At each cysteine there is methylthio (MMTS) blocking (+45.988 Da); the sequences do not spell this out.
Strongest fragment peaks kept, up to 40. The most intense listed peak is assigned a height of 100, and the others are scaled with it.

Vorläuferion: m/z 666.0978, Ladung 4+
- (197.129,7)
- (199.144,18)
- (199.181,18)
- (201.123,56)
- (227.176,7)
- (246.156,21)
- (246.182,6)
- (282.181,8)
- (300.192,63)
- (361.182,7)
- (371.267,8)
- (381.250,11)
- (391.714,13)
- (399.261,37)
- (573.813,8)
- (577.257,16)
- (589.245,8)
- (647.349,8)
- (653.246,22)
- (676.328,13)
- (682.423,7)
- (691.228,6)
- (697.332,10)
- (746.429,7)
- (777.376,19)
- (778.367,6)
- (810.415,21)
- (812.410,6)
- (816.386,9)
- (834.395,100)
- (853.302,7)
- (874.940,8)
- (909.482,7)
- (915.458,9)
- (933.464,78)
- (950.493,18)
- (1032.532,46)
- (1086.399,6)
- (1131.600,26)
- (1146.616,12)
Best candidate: ILKDDQTVESYHIQDGHSVHLVK
Certainty: 0.60
Alternatives: none of these [0.40]
Fragment annotation:
- (197.129,7) unassigned
- (199.144,18) unassigned
- (199.181,18) a2
- (201.123,56) unassigned
- (227.176,7) b2
- (246.156,21) unassigned
- (246.182,6) y2
- (282.181,8) unassigned
- (300.192,63) unassigned
- (361.182,7) unassigned
- (371.267,8) unassigned
- (381.250,11) unassigned
- (391.714,13) unassigned
- (399.261,37) unassigned
- (573.813,8) unassigned
- (577.257,16) unassigned
- (589.245,8) unassigned
- (647.349,8) unassigned
- (653.246,22) unassigned
- (676.328,13) unassigned
- (682.423,7) y6
- (691.228,6) unassigned
- (697.332,10) unassigned
- (746.429,7) unassigned
- (777.376,19) unassigned
- (778.367,6) unassigned
- (810.415,21) y14²⁺
- (812.410,6) y21³⁺
- (816.386,9) unassigned
- (834.395,100) unassigned
- (853.302,7) unassigned
- (874.940,8) y15²⁺
- (909.482,7) unassigned
- (915.458,9) y16-H2O²⁺
- (933.464,78) unassigned
- (950.493,18) unassigned
- (1032.532,46) unassigned
- (1086.399,6) unassigned
- (1131.600,26) unassigned
- (1146.616,12) unassigned

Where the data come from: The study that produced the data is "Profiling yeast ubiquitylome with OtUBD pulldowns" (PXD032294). Material from Saccharomyces cerevisiae was analysed. Sample details: material: whole cell lysate, affinity pulldown eluate; medium: YPD; time: mid-exponential phase. Peptides were produced with trypsin as the protease. Instrument | Q Exactive.